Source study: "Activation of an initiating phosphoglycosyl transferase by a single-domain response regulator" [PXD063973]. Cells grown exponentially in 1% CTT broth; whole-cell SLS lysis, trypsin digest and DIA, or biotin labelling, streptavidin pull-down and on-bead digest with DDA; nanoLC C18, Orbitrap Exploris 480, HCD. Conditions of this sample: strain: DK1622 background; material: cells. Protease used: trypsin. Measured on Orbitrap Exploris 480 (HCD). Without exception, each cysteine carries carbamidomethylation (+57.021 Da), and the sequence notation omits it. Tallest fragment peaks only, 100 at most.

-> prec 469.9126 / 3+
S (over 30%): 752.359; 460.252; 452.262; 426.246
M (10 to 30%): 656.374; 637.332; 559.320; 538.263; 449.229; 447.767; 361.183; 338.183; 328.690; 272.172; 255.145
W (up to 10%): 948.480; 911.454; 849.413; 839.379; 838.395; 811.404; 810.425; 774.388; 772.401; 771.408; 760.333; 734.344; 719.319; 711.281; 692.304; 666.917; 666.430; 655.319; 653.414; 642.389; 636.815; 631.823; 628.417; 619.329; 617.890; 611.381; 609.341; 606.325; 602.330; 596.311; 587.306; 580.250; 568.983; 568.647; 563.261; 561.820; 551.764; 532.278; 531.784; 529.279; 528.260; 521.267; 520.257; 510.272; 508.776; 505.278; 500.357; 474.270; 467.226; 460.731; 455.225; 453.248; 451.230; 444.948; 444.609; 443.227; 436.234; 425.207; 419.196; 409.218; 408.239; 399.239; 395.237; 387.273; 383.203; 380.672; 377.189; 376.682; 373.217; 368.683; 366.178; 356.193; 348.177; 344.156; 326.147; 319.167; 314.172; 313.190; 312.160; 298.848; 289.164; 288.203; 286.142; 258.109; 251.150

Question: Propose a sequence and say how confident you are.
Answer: SHLEAVDPVVEGR
Confidence: almost certain

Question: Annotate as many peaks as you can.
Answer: 361.183 = y3 | 460.252 = y4 | 559.320 = y5 | 656.374 = y6 | 328.690 = y6++ | 771.408 = y7 | 338.183 = b3 | 467.226 = b4 | 538.263 = b5 | 637.332 = b6 | 319.167 = b6++ | 752.359 = b7 | 376.682 = b7++ | 849.413 = b8 | 425.207 = b8++ | 948.480 = b9 | 344.156 = y3-NH3 | 443.227 = y4-NH3 | 520.257 = b5-H2O | 734.344 = b7-H2O | 510.272 = a5 | 609.341 = a6 | 286.142 = int. AVD | 314.172 = int. LEA | 451.230 = int. HLEA

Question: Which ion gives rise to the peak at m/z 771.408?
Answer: m/z 771.408 corresponds to y7, i.e. the last 7 residues (DPVVEGR), charge 1+.

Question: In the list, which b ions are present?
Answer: b3, b4, b5, b6, b7, b8 and b9.

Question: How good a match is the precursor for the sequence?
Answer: Expected m/z 469.9124; deviation +0.4 ppm.

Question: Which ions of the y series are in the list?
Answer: y3, y4, y5, y6 and y7.